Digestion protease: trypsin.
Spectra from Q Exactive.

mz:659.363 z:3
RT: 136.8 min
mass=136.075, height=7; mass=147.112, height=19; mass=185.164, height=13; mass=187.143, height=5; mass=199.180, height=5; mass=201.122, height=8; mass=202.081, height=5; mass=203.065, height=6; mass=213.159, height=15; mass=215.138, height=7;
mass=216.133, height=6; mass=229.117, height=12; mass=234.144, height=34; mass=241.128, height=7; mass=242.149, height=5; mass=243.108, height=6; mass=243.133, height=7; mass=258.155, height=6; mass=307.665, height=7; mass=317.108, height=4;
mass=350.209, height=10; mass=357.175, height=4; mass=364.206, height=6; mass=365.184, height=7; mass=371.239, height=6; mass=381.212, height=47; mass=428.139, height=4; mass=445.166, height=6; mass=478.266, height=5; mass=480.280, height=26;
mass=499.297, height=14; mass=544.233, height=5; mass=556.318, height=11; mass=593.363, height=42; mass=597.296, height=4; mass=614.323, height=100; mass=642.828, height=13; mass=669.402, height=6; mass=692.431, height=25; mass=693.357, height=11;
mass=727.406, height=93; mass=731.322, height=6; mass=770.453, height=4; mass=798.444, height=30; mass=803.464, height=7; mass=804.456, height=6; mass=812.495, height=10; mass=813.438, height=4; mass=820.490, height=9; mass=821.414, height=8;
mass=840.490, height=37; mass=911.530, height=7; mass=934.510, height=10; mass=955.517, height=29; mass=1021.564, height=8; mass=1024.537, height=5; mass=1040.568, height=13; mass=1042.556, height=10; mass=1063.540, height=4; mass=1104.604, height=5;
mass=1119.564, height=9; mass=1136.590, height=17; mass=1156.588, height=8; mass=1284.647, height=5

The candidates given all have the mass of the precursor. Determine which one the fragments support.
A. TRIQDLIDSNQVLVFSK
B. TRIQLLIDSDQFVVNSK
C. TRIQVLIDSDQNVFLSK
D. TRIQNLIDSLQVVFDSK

A: TRIQDLIDSNQVLVFSK. b and y ions matched in the spectrum: 24 for A, 5 for B, 6 for C and 5 for D.

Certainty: 0.99
Peak assignments: 147.112 [y1], 185.164 [int(VL-CO)], 201.122 [int(DL-CO)], 202.081 [int(SN)], 203.065 [int(DS)], 213.159 [int(VL)], 216.133 [y2-H2O], 229.117 [int(DL)], 234.144 [y2], 241.128 [b2-NH3], 242.149 [int(IQ)], 243.108 [int(NQ)], 258.155 [b2], 307.665 [b5++], 317.108 [int(DSN)], 357.175 [int(IQD)], 364.206 [b6++], 371.239 [b3], 381.212 [y3], 445.166 [int(DSNQ)], 478.266 [b8++], 480.280 [y4], 499.297 [b4], 593.363 [y5], 597.296 [b5-NH3], 614.323 [b5], 642.828 [b11++], 692.431 [y6], 727.406 [b6], 798.444 [b14++], 803.464 [y7-NH3], 812.495 [a7], 820.490 [y7], 840.490 [b7], 955.517 [b8], 1021.564 [y9], 1024.537 [b9-H2O], 1042.556 [b9], 1119.564 [y10-NH3], 1136.590 [y10], 1156.588 [b10], 1284.647 [b11]